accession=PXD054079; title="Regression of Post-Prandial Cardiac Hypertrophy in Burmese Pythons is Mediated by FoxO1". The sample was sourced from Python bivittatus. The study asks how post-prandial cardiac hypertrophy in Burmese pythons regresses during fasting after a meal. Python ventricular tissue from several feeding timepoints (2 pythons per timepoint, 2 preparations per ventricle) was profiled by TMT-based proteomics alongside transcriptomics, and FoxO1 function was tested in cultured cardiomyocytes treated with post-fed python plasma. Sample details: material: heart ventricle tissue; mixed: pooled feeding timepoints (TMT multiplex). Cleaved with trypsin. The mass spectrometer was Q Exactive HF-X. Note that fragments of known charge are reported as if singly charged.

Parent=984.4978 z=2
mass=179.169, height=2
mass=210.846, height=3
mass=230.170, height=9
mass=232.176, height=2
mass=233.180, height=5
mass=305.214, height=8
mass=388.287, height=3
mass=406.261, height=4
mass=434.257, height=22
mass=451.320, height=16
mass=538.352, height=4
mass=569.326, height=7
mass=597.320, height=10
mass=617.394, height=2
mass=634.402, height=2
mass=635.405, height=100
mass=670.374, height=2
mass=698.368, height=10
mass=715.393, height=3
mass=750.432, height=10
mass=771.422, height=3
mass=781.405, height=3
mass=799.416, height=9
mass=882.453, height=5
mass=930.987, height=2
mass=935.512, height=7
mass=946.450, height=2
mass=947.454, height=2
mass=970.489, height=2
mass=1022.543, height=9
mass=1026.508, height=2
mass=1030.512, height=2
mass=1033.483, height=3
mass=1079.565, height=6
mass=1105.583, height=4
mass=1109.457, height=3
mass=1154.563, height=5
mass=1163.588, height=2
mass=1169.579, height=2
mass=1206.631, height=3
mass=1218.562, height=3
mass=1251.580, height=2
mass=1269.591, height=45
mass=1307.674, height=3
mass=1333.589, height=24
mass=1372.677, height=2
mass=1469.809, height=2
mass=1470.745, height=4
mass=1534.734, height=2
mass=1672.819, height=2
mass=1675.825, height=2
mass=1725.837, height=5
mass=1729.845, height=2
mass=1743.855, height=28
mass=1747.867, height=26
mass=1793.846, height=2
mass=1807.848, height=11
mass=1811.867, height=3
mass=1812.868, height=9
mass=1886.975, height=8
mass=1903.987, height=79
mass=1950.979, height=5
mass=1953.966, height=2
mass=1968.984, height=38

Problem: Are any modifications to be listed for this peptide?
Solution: Yes, it is modified: a TMTpro tag on the N-terminus, oxidation on M5 and a TMTpro tag on K12.

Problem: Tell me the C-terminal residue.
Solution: K = lysine.

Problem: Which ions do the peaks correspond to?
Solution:
* 451.320 = y1 +K[TMTpro]
* 538.352 = y2 +S
* 635.405 = y3 +P
* 750.432 = y4 +D
* 935.512 = y6 +GQ
* 1022.543 = y7 +S
* 1169.579 = y8 +M[Oxidation]
* 1534.734 = y11 +YTT
* 434.257 = b1 +[TMTpro]-E
* 597.320 = b2 +Y
* 698.368 = b3 +T
* 799.416 = b4 +T
* 946.450 = b5 +M[Oxidation]
* 1033.483 = b6 +S
* 1218.562 = b8 +GQ
* 1333.589 = b9 +D
* 617.394 = y3-H2O
* 1105.583 = y8-CH4SO
* 1206.631 = y9-CH4SO
* 1307.674 = y10-CH4SO
* 1470.745 = y11-CH4SO
* 781.405 = b4-H2O
* 882.453 = b5-CH4SO
* 1026.508 = b7-CH4SO
* 1154.563 = b8-CH4SO
* 1269.591 = b9-CH4SO
* 406.261 = a1
* 569.326 = a2
* 670.374 = a3
* 771.422 = a4
* 305.214 = cleaved tag
* 947.454 = b5+i

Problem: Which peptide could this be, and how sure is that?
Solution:
1. [TMTpro]-EYTTM[Oxidation]SGQDPSK[TMTpro] (confident)